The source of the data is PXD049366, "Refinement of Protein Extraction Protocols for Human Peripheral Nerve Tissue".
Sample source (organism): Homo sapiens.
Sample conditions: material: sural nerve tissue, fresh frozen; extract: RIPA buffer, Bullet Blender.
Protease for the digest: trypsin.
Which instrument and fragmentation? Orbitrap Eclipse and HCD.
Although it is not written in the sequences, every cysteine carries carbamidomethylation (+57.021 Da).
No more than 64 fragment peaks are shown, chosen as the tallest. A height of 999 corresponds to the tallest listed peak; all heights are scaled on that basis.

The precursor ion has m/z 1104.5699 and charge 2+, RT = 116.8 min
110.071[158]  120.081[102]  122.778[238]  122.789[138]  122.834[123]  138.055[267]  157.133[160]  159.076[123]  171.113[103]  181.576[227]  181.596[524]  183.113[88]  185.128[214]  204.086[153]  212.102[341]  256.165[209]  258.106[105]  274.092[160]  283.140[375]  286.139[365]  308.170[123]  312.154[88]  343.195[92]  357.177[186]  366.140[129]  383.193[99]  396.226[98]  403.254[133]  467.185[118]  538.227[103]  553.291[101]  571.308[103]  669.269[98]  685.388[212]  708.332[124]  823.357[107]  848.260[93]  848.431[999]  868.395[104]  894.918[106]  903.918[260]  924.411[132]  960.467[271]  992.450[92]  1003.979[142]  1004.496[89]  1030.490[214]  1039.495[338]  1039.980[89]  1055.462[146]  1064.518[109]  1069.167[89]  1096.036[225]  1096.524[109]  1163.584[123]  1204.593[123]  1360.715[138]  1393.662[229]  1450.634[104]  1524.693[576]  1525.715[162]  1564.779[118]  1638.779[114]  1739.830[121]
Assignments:
* 120.081 = imm F
* 157.133 = a2
* 185.128 = b2
* 256.165 = b3
* 357.177 = internal QID
* 848.431 = y7
* 1003.979 = y18-NH3²⁺
* 1039.495 = y19-NH3²⁺
* 1096.036 = prec-NH3²⁺
* 1204.593 = y10
* 1360.715 = b13
* 1564.779 = y14
Likeliest peptide: LAALQFSSSVQIDPPFSSWK, 0.90
Monoisotopic mass: 2207.1263 Da
Precursor mass error: -0.5 ppm
Share of listed intensity explained: 26%
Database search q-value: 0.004
From protein: Collagen alpha-1(XXVIII) chain (COL28A1, Q2UY09)
Protein's organism: Homo sapiens
Precursor neutral mass: 2207.125 Da